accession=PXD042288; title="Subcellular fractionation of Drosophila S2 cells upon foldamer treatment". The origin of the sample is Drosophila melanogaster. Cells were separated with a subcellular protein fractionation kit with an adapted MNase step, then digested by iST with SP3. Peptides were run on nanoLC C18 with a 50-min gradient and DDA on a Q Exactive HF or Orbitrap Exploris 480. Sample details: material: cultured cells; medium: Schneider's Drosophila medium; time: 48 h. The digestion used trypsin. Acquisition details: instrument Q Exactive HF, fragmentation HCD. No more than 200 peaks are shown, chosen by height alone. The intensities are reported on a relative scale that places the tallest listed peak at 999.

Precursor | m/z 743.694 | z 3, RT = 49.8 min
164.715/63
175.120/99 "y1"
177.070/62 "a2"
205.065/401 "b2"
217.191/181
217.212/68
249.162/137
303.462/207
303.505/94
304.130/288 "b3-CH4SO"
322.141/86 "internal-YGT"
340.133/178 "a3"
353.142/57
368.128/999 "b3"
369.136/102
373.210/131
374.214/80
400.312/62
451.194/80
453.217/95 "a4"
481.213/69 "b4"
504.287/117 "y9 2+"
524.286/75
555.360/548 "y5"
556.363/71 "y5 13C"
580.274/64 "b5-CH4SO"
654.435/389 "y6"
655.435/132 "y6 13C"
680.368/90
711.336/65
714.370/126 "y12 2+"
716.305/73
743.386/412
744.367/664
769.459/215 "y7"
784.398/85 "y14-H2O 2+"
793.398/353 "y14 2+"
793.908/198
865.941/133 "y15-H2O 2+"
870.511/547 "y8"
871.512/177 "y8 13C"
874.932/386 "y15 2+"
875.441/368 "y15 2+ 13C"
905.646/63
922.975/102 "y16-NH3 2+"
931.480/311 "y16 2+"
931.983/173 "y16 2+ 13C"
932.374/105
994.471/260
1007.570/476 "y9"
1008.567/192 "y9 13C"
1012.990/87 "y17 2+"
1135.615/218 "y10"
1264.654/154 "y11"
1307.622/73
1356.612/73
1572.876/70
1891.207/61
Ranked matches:
1. M(ox)GYLYGTYEQHTDVPLGIR - 99%
Molecular formula: C100H149N25O31S; Cleavages seen: 13 of 18; Protein: Nuclear protein localization protein 4 homolog (Npl4, Q9VBP9); Position in protein: 283-301; Taxon: Drosophila melanogaster; Neutral mass: 2228.060 Da